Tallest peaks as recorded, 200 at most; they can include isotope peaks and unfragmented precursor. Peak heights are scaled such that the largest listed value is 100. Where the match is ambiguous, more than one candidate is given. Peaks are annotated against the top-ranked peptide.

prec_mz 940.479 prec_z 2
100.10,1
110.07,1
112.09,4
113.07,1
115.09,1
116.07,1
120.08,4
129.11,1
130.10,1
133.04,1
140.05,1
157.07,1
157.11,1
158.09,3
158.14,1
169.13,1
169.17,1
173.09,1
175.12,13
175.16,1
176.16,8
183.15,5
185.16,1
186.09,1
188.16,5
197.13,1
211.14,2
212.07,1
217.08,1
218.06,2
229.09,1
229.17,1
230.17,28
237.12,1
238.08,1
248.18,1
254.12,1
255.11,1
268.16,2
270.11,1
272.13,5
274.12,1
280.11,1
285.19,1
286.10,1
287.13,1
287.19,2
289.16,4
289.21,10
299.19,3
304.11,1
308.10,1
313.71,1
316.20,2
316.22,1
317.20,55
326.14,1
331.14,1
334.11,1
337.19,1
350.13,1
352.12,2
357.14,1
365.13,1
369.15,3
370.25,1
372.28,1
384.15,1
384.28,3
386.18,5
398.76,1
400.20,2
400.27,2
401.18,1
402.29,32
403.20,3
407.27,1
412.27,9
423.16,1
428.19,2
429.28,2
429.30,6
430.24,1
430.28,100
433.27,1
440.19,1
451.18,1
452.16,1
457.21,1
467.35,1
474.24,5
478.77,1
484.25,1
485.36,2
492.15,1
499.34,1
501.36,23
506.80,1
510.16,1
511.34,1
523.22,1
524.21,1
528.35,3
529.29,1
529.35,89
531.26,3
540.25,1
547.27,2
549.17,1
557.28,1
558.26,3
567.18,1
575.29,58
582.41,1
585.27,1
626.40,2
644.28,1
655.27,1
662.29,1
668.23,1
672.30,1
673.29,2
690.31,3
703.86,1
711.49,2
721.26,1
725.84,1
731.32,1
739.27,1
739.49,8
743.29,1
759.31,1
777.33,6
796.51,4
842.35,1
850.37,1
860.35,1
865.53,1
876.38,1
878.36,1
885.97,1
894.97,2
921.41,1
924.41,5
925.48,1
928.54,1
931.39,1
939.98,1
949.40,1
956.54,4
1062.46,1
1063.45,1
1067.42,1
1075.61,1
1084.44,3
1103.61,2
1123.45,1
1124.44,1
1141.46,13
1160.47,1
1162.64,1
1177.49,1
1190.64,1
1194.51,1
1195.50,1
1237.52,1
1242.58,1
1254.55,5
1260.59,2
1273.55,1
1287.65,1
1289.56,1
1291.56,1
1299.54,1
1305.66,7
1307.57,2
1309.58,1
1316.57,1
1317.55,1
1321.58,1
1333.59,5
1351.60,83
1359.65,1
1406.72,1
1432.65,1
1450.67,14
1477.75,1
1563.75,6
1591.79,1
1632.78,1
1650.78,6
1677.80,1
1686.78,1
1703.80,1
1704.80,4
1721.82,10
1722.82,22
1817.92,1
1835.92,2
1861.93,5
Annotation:
175.12	y1 +R
289.16	y2 +N
403.20	y3 +N
474.24	y4 +A
575.29	y5 +T
690.31	y6 +D
924.41	y8 +FS
1084.44	y9 +C[+57.0215]
1141.46	y10 +G
1254.55	y11 +L
1351.60	y12 +P
1450.67	y13 +V
725.84	y13++
1563.75	y14 +I
317.20	b1 +[+229.1629]-S
430.28	b2 +I
529.35	b3 +V
626.40	b4 +P
739.49	b5 +L
796.51	b6 +G
956.54	b7 +C[+57.0215]
1103.61	b8 +F
1190.64	b9 +S
1305.66	b10 +D
1406.72	b11 +T
1477.75	b12 +A
1591.79	b13 +N
157.11	y1-H2O
158.09	y1-NH3
272.13	y2-NH3
386.18	y3-NH3
457.21	y4-NH3
557.28	y5-H2O
558.26	y5-NH3
672.30	y6-H2O
673.29	y6-NH3
1067.42	y9-NH3
1123.45	y10-H2O
1124.44	y10-NH3
1237.52	y11-NH3
1333.59	y12-H2O
1432.65	y13-H2O
412.27	b2-H2O
511.34	b3-H2O
1287.65	b10-H2O
289.21	a1
402.29	a2
501.36	a3
711.49	a5
928.54	a7
1075.61	a8
1162.64	a9
169.13	VP-CO internal
173.09	TA internal
183.15	PL-CO internal
186.09	AN internal
197.13	VP internal
211.14	PL internal
217.08	DT internal
218.06	GC[+57.0215] internal
229.09	NN internal
268.16	PLG internal
280.11	C[+57.0215]F-CO internal
286.10	SDT-H2O internal
287.13	TAN internal
304.11	SDT internal
308.10	C[+57.0215]F internal
331.14	LGC[+57.0215] internal
350.13	FSD internal
365.13	GC[+57.0215]F internal
401.18	TANN internal
428.19	PLGC[+57.0215] internal
451.18	FSDT internal
452.16	GC[+57.0215]FS internal
510.16	C[+57.0215]FSD internal
662.29	PLGC[+57.0215]FS internal
112.09	imm. R-NH3
120.08	imm. F
129.11	imm. R
133.04	imm. C(cam)
230.17	cleaved tag
Possible peptides:
  [+229.1629]-SIVPLGC[+57.0215]FSDTANNR 99%
Chemical formula: C77[13C]4H131N22[15N]O26S | Intensity explained: 80% | Bond coverage: 14 of 14 | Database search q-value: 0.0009 | Specificity: one end was not made by the enzyme | Stretches of unproven order: none

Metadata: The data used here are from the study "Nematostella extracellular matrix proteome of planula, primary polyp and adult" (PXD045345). The origin of the sample is Nematostella vectensis. Recorded for this sample: material: decellularized mesoglea (extracellular matrix). enzyme=trypsin. MS instrument: Q Exactive.